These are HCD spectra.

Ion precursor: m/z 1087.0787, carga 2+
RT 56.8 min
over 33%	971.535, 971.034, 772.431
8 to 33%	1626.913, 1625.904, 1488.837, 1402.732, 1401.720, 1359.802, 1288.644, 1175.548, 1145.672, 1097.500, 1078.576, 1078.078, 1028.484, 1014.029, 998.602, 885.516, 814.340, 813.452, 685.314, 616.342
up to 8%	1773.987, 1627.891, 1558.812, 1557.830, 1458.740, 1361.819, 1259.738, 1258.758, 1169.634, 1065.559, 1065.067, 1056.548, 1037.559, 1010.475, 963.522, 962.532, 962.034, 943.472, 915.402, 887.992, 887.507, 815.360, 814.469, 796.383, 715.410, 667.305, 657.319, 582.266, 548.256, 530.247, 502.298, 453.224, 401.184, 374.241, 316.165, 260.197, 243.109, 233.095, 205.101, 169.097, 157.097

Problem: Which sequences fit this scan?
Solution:
1. TMPAFHETLFILGVNQNLK [99%]

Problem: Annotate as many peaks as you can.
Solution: y17^2 iso1 = 971.535, y17^2 = 971.034, y7 = 772.431, y8 = 885.516, parent-NH3^2 = 1078.576, y5 = 616.342, y10 = 1145.672, b11 = 1288.644, y12 = 1359.802, y9 = 998.602, b12 iso1 = 1402.732, b12 = 1401.720, y13 = 1488.837, b6 = 685.314, b10 = 1175.548, parent-H2O^2 = 1078.078, b9 = 1028.484, y14^2 = 813.452, y14 iso1 = 1626.913, b18^2 = 1014.029, y14 = 1625.904, b8 = 915.402, b5 = 548.256, y11 = 1258.758, y17-NH3^2 = 962.532, y3 = 374.241, internal-PAFHE = 582.266, b2 = 233.095, b14 = 1557.830, a2 = 205.101, b4 = 401.184, b9-H2O = 1010.475, y17-H2O^2 = 962.034, internal-PA = 169.097, y4 = 502.298, internal-PAF = 316.165, internal-PAFH = 453.224, y6 = 715.410, b6-H2O = 667.305, b13 = 1458.740, a6 = 657.319, y2 = 260.197, internal-GV = 157.097, b5-H2O = 530.247, internal-NQ = 243.109

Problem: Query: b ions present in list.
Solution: b2, b4, b5, b6, b8, b9, b10, b11, b12, b13, b14 and b18.

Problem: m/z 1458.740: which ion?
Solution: m/z 1458.740 = b13; the first 13 residues (TMPAFHETLFILG), charge 1+.

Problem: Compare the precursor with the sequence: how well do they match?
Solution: The calculated m/z comes out at 1087.0773, for an error of +1.2 ppm.

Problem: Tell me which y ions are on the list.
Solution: y2, y3, y4, y5, y6, y7, y8, y9, y10, y11, y12, y13, y14 and y17.